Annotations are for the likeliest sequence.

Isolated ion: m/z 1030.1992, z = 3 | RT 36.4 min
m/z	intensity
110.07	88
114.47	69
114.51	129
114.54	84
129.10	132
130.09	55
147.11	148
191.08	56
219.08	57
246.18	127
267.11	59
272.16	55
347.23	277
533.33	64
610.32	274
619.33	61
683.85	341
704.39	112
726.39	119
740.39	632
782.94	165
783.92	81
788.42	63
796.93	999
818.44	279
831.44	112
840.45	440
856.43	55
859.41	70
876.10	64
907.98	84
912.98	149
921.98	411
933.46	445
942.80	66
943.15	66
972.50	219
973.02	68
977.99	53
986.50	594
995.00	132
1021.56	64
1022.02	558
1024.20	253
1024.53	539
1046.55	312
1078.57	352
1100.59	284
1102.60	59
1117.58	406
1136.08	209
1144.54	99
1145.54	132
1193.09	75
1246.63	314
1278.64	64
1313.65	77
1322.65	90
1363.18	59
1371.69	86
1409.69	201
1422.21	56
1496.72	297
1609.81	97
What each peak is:
y1 147.11
y2 246.18
y3 347.23
y5 533.33
y7 704.39
y8 818.44
y9 933.46
y10 1046.55
y11 1117.58
y12 1246.63
y13 1409.69
y14 1496.72
y15 1609.81
y18++ 995.00
b2 219.08
b8 859.41
b9 972.50
b10 1100.59
b11++ 619.33
b12++ 683.85
b13++ 740.39
b14++ 796.93
b15++ 840.45
b16++ 921.98
b17++ 986.50
b18++ 1022.02
b19++ 1078.57
b20++ 1136.08
b21++ 1193.09
b23++ 1278.64
b25++ 1371.69
b26++ 1422.21
y1-H2O 129.10
y1-NH3 130.09
b11-H2O++ 610.32
b14-NH3++ 788.42
b15-H2O++ 831.44
b16-H2O++ 912.98
b17-NH3++ 977.99
a2 191.08
precursor-H2O+++ 1024.20
precursor-NH3+++ 1024.53
HE internal 267.11
imm H 110.07
Top candidate: SMANGLRELKHELLSYEAIDNGNSVTVK
P(correct): 0.99
Molecular formula: C132H218N38O45S
Error: +3.2 ppm
Share of listed intensity explained: 86%
Bonds covered: 19 of 27
Neutral mass: 3087.576 Da

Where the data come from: The sample is from Akkermansia muciniphila ATCC BAA-835. Experimental condition: strain: MucT (ATCC BAA-835); material: cells; medium: basal medium; treatment: vehicle control; time: 12 h. Protein digestion was performed with trypsin. Spectra were recorded on Orbitrap Exploris 480 using HCD fragmentation.